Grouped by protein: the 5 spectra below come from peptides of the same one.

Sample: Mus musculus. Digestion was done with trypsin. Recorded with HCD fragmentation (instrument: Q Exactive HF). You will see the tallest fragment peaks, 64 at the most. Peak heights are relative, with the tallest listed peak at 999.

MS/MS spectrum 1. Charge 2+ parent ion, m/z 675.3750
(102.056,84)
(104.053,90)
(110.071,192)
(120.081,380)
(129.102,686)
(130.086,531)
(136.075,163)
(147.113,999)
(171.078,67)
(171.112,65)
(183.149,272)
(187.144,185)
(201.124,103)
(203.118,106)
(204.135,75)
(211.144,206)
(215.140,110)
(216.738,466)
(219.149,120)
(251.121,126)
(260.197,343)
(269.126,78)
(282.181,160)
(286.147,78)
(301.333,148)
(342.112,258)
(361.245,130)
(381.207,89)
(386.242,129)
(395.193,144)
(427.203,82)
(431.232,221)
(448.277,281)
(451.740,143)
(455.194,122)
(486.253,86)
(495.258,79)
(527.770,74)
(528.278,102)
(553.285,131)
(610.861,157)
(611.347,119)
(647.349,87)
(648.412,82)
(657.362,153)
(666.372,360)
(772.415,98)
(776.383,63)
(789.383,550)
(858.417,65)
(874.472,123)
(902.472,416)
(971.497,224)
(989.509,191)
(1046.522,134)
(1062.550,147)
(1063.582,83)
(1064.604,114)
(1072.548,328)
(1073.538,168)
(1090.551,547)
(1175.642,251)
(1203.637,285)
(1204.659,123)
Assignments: 147.11 -> y1 +K; 260.20 -> y2 +I; 361.25 -> y3 +T; 448.28 -> y4 +S; 1064.60 -> y9; 789.38 -> b6; 902.47 -> b7 +I; 451.74 -> b7++; 989.51 -> b8 +S; 495.26 -> b8++; 1090.55 -> b9 +T; 1203.64 -> b10 +I; 129.10 -> y1-H2O; 130.09 -> y1-NH3; 269.13 -> b2-NH3; 971.50 -> b8-H2O; 486.25 -> b8-H2O++; 1072.55 -> b9-H2O; 102.06 -> a1; 874.47 -> a7; 1062.55 -> a9; 1175.64 -> a10; 666.37 -> parent-H2O++; 187.14 -> internal TI-CO; 201.12 -> internal IS; 215.14 -> internal TI; 120.08 -> immonium F
Peptide candidates:
1. ERFQDLISTIK (99%)

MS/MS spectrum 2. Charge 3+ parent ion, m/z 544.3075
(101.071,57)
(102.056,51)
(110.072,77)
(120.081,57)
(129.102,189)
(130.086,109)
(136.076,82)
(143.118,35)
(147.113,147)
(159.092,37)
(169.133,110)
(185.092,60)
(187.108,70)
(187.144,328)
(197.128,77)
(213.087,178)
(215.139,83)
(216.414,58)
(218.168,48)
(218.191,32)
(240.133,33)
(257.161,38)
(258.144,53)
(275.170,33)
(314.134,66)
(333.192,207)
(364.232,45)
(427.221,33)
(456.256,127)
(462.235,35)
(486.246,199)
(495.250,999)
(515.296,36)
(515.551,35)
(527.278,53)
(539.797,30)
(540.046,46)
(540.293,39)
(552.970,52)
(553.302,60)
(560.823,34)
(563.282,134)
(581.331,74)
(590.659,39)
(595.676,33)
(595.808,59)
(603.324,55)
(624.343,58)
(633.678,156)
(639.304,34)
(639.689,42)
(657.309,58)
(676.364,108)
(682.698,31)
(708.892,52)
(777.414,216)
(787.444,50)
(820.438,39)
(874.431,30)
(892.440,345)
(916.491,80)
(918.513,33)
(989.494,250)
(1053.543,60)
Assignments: 456.26 -> y4; 603.32 -> y5 +F; 787.44 -> y7 +AI; 916.49 -> y8 +E; 1053.54 -> y9 +H; 527.28 -> y9++; 595.81 -> y10++ +H; 708.89 -> y12++ +II; 215.14 -> b2 +TI; 197.13 -> b2-H2O; 187.14 -> a2; 102.06 -> immonium E; 110.07 -> immonium H; 120.08 -> immonium F
Peptide candidates:
1. TIIIHHEAIFPSPR (99%)

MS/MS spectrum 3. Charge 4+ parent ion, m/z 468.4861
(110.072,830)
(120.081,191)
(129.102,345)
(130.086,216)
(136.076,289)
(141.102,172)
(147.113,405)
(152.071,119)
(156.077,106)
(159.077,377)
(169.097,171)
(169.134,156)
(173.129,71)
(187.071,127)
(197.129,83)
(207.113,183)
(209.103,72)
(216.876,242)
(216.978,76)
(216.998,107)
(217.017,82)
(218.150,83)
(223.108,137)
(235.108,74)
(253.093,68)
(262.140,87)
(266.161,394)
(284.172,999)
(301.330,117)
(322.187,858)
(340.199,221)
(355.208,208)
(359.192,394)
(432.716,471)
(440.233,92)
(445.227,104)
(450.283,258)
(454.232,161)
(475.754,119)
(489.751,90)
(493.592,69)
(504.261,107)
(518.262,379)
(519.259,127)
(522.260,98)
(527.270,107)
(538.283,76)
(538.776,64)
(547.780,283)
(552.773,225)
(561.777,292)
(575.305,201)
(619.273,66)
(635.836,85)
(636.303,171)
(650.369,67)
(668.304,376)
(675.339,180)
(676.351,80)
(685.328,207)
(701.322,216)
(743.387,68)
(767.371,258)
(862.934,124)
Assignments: 147.11 -> y1 +K; 262.14 -> y2 +D; 359.19 -> y3 +P; 522.26 -> y4 +Y; 636.30 -> y5 +N; 454.23 -> b8++; 489.75 -> b9++ +A; 518.26 -> b10++ +G; 561.78 -> b11++ +S; 675.34 -> b13++ +IN; 129.10 -> y1-H2O; 130.09 -> y1-NH3; 619.27 -> y5-NH3; 445.23 -> b8-H2O++; 552.77 -> b11-H2O++; 120.08 -> immonium F; 136.08 -> immonium Y
Peptide candidates:
1. RRMATFGSAGSINYPDK (99%)

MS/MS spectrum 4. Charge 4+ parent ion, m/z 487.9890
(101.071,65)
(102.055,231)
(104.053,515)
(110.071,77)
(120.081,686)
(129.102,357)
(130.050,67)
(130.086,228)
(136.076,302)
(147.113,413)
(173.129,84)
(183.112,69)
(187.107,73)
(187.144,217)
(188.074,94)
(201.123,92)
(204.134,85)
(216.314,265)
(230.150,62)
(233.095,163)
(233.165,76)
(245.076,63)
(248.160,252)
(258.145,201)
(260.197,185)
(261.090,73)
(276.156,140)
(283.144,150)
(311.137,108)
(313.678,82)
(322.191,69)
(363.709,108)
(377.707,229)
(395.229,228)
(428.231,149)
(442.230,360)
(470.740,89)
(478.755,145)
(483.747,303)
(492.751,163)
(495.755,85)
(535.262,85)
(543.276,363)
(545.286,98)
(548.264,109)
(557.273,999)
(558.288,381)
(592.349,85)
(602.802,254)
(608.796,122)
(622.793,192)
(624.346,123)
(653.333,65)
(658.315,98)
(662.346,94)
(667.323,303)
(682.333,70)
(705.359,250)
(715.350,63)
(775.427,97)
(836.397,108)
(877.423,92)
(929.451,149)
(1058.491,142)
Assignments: 147.11 -> y1 +K; 248.16 -> y2 +T; 395.23 -> y3 +F; 558.29 -> y4 +Y; 705.36 -> y5 +F; 836.40 -> y6 +M; 313.68 -> b5++; 377.71 -> b6++ +Q; 442.23 -> b7++ +E; 492.75 -> b8++ +T; 557.27 -> b9++ +E; 622.79 -> b10++ +M; 129.10 -> y1-H2O; 130.09 -> y1-NH3; 230.15 -> y2-H2O; 483.75 -> b8-H2O++; 548.26 -> b9-H2O++; 233.10 -> internal EM-CO; 261.09 -> internal EM; 283.14 -> internal FY-CO; 311.14 -> internal FY; 101.07 -> immonium Q; 102.06 -> immonium E; 104.05 -> immonium M; 120.08 -> immonium F; 136.08 -> immonium Y
Peptide candidates:
1. RRANQQETEMFYFTK (99%)

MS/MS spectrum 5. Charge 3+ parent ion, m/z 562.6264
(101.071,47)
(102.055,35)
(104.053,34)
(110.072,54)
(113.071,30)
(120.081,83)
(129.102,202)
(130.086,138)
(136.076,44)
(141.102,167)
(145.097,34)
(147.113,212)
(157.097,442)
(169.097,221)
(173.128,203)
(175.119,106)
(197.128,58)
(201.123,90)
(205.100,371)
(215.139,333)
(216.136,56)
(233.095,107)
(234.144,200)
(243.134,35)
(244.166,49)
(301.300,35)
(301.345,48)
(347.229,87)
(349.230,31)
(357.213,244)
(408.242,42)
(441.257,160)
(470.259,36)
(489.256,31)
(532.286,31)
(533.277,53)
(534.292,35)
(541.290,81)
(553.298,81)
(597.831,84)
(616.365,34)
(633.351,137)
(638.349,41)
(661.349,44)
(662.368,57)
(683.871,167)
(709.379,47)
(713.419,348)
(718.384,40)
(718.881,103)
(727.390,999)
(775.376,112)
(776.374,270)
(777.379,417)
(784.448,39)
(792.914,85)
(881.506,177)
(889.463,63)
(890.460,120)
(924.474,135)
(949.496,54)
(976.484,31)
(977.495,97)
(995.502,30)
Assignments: 175.12 -> y1 +R; 408.24 -> y6++; 541.29 -> y8++ +HE; 597.83 -> y9++ +L; 633.35 -> y10++ +A; 683.87 -> y11++ +T; 727.39 -> y12++ +S; 792.91 -> y13++ +M; 233.10 -> b2 +TM; 532.29 -> y8-H2O++; 718.38 -> y12-H2O++; 718.88 -> y12-NH3++; 205.10 -> a2; 102.06 -> immonium E; 104.05 -> immonium M; 110.07 -> immonium H
Peptide candidates:
1. TMSTALHELRELER (99%)

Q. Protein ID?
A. SLIT-ROBO Rho GTPase-activating protein 3 (Srgap3, Q812A2).

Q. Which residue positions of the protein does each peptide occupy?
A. RRANQQETEMFYFTK (428-442), ERFQDLISTIK (595-605), TIIIHHEAIFPSPR (685-698), RRMATFGSAGSINYPDK (912-928), TMSTALHELRELER (967-980).

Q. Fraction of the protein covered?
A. That is 71 of 1099 residues, so 6%.